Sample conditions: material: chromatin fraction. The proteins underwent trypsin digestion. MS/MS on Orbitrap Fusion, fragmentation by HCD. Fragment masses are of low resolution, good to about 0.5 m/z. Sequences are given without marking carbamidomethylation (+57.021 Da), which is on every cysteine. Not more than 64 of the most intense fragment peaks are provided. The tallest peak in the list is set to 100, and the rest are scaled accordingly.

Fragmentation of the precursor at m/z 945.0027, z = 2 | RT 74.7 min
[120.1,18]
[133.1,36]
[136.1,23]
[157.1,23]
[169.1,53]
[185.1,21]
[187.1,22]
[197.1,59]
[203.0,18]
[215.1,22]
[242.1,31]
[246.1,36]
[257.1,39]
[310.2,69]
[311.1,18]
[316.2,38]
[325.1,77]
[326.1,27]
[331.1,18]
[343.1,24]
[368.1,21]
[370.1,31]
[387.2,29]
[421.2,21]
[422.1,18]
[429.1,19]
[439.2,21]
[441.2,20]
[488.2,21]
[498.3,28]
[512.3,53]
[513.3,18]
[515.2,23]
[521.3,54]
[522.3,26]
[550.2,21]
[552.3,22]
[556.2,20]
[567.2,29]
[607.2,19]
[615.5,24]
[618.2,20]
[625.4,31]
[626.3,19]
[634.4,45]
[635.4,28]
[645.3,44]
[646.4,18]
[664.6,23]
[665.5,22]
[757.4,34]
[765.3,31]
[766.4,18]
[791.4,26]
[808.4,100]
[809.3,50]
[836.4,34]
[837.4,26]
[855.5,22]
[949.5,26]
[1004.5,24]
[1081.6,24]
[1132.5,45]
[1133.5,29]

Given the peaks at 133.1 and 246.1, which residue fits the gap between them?
Observed difference: 113.0. Matching residue: leucine or isoleucine (L/I). Residue mass: 113.1.

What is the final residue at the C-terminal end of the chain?
N = asparagine.

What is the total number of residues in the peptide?
16 amino acid residues.

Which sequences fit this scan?
LQQQFYPVQPVLMAIN
Probability correct: 99%
Runners-up: none

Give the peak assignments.
133.1: y_1, 246.1: y_2, 757.4: y_7, 1081.6: y_10, 242.1: b_2, 370.1: b_3, 498.3: b_4, 645.3: b_5, 808.4: b_6, 1004.5: b_8, 1132.5: b_9, 791.4: b_6-NH3, 120.1: Imm-F, 136.1: Imm-Y, 646.4: b_5 iso1, 809.3: b_6 iso1, 1133.5: b_9 iso1

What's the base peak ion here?
At m/z 808.4: b_6, corresponding to the first 6 residues (LQQQFY), charge 1+.

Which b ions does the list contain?
b2, b3, b4, b5, b6, b8 and b9.